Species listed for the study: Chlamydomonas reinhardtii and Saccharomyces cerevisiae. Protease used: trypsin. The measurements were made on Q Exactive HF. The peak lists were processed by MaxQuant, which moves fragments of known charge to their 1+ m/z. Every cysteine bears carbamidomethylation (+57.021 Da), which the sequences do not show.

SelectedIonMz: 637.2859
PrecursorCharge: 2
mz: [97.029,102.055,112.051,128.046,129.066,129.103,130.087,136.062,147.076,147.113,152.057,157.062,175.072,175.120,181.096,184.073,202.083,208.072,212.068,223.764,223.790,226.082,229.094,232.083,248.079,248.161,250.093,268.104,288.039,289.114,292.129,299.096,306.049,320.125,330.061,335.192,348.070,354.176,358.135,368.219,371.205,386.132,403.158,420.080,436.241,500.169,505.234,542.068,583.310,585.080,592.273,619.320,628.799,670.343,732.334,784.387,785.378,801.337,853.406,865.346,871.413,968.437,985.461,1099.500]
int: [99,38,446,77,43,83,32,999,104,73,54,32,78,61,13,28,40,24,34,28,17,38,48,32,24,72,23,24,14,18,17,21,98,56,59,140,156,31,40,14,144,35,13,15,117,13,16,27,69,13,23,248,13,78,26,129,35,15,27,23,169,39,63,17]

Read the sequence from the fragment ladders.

Precursor (2+) at m/z 637.2859: neutral mass 1272.557 Da.

Starting from water plus a proton (19.018), the y series reads from the C-terminus:
y1 147.113: +128.095 = K
y2 248.161: +101.048 = T
y3 335.192: +87.031 = S
y4 436.241: +101.049 = T
y5 583.310: +147.069 = F
y6 670.343: +87.033 = S
y7 784.387: +114.044 = N
y8 871.413: +87.026 = S
y9 985.461: +114.048 = N
y10 1099.500: +114.039 = N
Subtract the last y ion from the whole peptide (MH+): 174.06 = a gap consistent with S + S

We read the b series from the N-terminus, starting from a proton (1.007):
b2 175.072: +174.065 = a gap consistent with S + S
b3 289.114: +114.042 = N
b4 403.158: +114.044 = N

Reading, N- to C-terminus: (174.065 Da)NNSNSFTSTK (unresolved stretches are given as masses).

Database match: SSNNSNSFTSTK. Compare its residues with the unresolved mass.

Gap 174.065 -> SS (174.064)
Calculated mass 1272.558 Da; observed 1272.557 Da.

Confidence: 99%
Identified fragments:
ion	m/z
y(1)-H2O	129.103
y(1)-NH3	130.087
a(2)	147.076
y(1)	147.113
b(2)-H2O	157.062
b(2)	175.072
y(2)	248.161
b(3)	289.114
y(3)	335.192
b(4)-NH3	386.132
b(4)	403.158
y(4)	436.241
y(5)	583.310
y(6)	670.343
y(7)	784.387
y(8)-H2O	853.406
y(8)	871.413
y(9)-NH3	968.437
y(9)	985.461
y(10)	1099.500